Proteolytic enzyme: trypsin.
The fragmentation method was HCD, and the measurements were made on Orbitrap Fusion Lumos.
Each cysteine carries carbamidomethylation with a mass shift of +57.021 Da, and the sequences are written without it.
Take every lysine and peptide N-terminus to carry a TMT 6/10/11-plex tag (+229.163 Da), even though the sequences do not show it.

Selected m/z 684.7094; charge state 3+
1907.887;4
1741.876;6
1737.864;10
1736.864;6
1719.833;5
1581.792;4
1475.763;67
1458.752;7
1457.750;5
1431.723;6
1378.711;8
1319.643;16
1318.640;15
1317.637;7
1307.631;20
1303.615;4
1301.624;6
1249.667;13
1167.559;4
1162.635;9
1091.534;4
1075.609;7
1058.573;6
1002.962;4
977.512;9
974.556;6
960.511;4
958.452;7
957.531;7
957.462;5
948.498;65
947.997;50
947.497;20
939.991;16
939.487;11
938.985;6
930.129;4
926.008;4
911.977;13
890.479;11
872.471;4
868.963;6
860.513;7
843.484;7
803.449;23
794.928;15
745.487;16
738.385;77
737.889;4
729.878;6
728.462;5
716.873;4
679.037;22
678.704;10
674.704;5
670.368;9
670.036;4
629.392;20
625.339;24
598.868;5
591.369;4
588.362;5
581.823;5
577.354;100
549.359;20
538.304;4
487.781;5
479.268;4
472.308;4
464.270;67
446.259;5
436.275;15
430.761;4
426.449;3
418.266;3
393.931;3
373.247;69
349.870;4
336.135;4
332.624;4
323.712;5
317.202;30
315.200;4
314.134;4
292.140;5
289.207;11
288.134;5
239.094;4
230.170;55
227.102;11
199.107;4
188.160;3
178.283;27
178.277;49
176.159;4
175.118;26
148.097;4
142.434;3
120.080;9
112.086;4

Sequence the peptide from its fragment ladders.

Precursor at m/z 684.7094 and 3+, hence neutral mass 2051.106 Da.

The y ions, taken from the C-terminus, build up from water plus a proton (19.018):
y1 175.118: +156.100 = R
y 745.487: +570.369 = an unread stretch
y 860.513: +115.026 = D
y 974.556: +114.043 = N
y 1075.609: +101.053 = T
y 1162.635: +87.026 = S
y 1249.667: +87.032 = S
y 1378.711: +129.044 = E
y 1475.763: +97.052 = P
What is left from the last y ion to MH+: 576.35 = an unread stretch

We read the b series from the N-terminus, starting from a proton (1.007):
b1 317.202: +316.195 = S with the terminal +229.16
b2 464.270: +147.068 = F
b3 577.354: +113.084 = L/I
b5 803.449: +226.095 = a gap, perhaps E + P
b6 890.479: +87.030 = S
b7 977.512: +87.033 = S
b 1307.631: +330.119 = an unread stretch

Sequence with mass gaps: SFLPESSTND<gap 570.369>R. L is written for L/I.

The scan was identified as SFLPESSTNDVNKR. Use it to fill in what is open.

570.369 = VNK[TMT6plex] (calculated 570.369)
The peptide's calculated mass is 2051.105 Da.

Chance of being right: 0.99
Fragment matches: 112.086 imm. R-NH3; 120.080 imm. F; 175.118 y1; 199.107 int. PE-CO; 227.102 int. PE; 230.170 whole tag; 289.207 a1; 314.134 int. PES; 315.200 y3-NH3²⁺; 317.202 b1; 323.712 y3²⁺; 373.247 y4²⁺; 430.761 y5²⁺; 436.275 a2; 446.259 b2-H2O; 464.270 b2; 472.308 int. NK; 479.268 y6-NH3²⁺; 487.781 y6²⁺; 538.304 y7²⁺; 549.359 a3; 577.354 b3; 581.823 y8²⁺; 625.339 y9²⁺; 629.392 y3-NH3; 678.704 precursor-H2O³⁺; 679.037 precursor-NH3³⁺; 728.462 y4-NH3; 729.878 y11-NH3²⁺; 738.385 y11²⁺; 745.487 y4; 794.928 y12²⁺; 803.449 b5; 843.484 y5-NH3; 860.513 y5; 872.471 b6-H2O; 890.479 b6; 957.531 y6-NH3; 974.556 y6; 977.512 b7; 1058.573 y7-NH3; 1075.609 y7; 1162.635 y8; 1249.667 y9; 1307.631 b10; 1378.711 y10; 1457.750 y11-H2O; 1458.752 y11-H2O M+1; 1475.763 y11